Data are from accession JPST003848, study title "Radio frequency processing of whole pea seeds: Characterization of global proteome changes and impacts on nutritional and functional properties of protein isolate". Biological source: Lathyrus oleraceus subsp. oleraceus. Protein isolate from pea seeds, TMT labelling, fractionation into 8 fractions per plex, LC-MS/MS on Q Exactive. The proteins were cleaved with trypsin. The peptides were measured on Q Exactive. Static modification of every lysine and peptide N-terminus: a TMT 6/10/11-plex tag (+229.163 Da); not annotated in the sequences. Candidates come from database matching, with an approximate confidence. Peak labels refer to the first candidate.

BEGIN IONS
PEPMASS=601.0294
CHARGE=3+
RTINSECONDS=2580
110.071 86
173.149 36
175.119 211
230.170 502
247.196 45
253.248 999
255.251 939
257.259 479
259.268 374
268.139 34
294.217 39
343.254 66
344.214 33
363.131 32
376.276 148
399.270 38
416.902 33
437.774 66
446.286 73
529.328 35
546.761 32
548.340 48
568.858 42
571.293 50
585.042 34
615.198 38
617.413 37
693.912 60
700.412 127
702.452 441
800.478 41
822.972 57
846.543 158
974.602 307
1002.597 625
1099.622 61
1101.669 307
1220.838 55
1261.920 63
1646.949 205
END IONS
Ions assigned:
175.119	y1
230.170	intact tag
294.217	b1++
437.774	b4++
700.412	y6
702.452	b2
974.602	a5
1002.597	b5
1099.622	y10
1101.669	b6
Peptide matches: {"KDATQVVANLQR": 0.99}
Modified residues: only the fixed ones
Calculated monoisotopic mass: 1800.0623 Da
Precursor error: +2.2 ppm
Matched intensity: 38%
Neutral mass: 1800.066 Da